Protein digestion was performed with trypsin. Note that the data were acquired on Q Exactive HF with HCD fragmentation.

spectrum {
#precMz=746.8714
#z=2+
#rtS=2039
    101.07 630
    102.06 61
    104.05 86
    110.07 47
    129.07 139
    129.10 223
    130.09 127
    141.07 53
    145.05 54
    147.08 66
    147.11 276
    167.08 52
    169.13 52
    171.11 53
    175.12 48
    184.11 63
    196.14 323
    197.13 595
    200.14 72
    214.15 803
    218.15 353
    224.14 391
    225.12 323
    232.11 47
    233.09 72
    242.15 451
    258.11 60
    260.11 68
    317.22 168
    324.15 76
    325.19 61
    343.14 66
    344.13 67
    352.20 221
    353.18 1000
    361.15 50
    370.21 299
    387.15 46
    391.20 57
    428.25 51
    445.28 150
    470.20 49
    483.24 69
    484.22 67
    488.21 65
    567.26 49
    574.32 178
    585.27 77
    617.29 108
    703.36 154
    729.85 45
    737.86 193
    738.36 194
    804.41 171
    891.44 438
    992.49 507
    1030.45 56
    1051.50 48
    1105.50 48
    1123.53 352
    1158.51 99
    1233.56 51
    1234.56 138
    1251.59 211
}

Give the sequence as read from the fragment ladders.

Since the precursor at m/z 746.8714 has charge 2+, its neutral mass is 1491.728 Da.

y ladder as read from the C-terminus, with water plus a proton (19.018) as the base:
y1 147.11: +128.09 = K
y2 218.15: +71.04 = A
y3 317.22: +99.07 = V
y4 445.28: +128.06 = Q
y5 574.32: +129.04 = E
y6 703.36: +129.04 = E
y7 804.41: +101.05 = T
y8 891.44: +87.03 = S
y9 992.49: +101.05 = T
y10 1123.53: +131.04 = M
y11 1251.59: +128.06 = Q
Delta mass, final y ion to intact peptide (MH+): 241.15 = tentatively L/I + Q, order unknown

Start at 1.007 (a proton) and follow the b series from the N-terminus:
b2 242.15: +241.14 = tentatively L/I + Q, order unknown
b3 370.21: +128.06 = Q

Together the steps give <241.14>QMTSTEEQVAK, with each open stretch written as its mass.

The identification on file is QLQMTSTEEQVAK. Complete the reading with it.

Gap 241.14 -> QL (241.143)
Whole peptide: calculated 1491.724 Da, measured 1491.728.

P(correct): 99%
Annotated peaks:
101.07,a1
102.06,imm(E)
104.05,imm(M)
129.10,y1-H2O
130.09,y1-NH3
147.11,y1
171.11,internal VA
200.14,y2-H2O
214.15,a2
218.15,y2
224.14,b2-H2O
225.12,b2-NH3
232.11,internal QM-CO
233.09,internal MT
242.15,b2
258.11,internal EQ
260.11,internal QM
317.22,y3
343.14,internal QMT-H2O
352.20,b3-H2O
353.18,b3-NH3
361.15,internal QMT
370.21,b3
387.15,internal EEQ
428.25,y4-NH3
445.28,y4
483.24,b4-H2O
484.22,b4-NH3
574.32,y5
585.27,b5-NH3
617.29,y11-H2O++
703.36,y6
737.86,precursor-H2O++
738.36,precursor-H2O++ 13C
804.41,y7
891.44,y8
992.49,y9
1030.45,b9-H2O
1123.53,y10
1158.51,b10-H2O
1234.56,y11-NH3
1251.59,y11